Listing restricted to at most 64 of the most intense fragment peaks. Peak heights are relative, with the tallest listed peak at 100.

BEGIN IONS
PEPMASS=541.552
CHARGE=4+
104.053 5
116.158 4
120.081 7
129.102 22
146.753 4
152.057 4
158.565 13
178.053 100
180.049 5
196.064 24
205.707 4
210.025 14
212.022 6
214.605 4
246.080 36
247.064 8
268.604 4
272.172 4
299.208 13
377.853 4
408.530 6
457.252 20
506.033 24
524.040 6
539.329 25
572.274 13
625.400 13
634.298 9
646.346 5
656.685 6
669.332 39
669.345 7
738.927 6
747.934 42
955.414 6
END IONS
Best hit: IIRELVTAAKLGGGDPDANPR
Certainty: probable
Modified residues: none
Matched intensity: 31%
Bond coverage: 7 of 20
Protein: Probable transcriptional regulatory protein YebC (yebC, P67176)
Location: 28-48
Protein's organism: Escherichia coli
Measured neutral mass: 2162.179 Da
Assigned peaks:
mz,ion
272.172,y2
299.208,internal KLG
457.252,y4
572.274,y5
625.400,b5
646.346,y19+++
669.332,y6
738.927,b15-H2O++
747.934,b15++
955.414,y10

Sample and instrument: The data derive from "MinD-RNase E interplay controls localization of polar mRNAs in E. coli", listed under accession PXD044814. Species: Escherichia coli. Sample details: strain: chi1488 (minicell-producing); material: minicells (cell poles); extract: anti-GFP pull-down of MS2-GFP-bound RNA, on-bead tryptic digest. The protein sample was treated with trypsin for digestion. Mass spectrometer used: Q Exactive Plus. Fragments with a clear isotope pattern were recalculated as singly charged ions.